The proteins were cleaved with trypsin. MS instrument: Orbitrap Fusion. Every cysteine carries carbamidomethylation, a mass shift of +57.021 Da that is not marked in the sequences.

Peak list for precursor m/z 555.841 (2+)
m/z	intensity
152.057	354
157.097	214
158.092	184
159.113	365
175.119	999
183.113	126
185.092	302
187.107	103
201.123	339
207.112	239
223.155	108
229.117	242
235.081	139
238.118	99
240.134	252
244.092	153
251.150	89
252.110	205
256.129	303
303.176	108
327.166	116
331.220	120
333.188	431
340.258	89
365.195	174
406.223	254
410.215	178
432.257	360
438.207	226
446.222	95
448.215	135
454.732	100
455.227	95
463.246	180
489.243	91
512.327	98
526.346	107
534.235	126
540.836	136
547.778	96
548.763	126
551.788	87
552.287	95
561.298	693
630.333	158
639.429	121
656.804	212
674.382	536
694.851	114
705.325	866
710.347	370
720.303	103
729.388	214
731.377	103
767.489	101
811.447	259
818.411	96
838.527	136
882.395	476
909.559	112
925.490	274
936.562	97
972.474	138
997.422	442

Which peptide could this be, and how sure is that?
{"SPAAQIVIRR": "very strong, 99%"}

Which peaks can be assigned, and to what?
175.12 = y1 | 256.13 = b3 | 185.09 = b2 | 240.13 = internal-PAA | 157.10 = a2 | 158.09 = y1-NH3 | 838.53 = y7-NH3 | 639.43 = y5-NH3 | 331.22 = y2 | 327.17 = b4 | 909.56 = y8-NH3 | 526.35 = y4-NH3 | 767.49 = y6-NH3 | 238.12 = b3-H2O | 512.33 = y9 2+ | 936.56 = b9 | 455.23 = b5
Further peaks fit a co-eluting peptide: SVNHILDSAR (2+), giving 187.11 = b2 | 333.19 = y3 | 438.21 = b4 | 448.22 = y4 | 561.30 = y5 | 674.38 = y6 | 811.45 = y7 | 925.49 = y8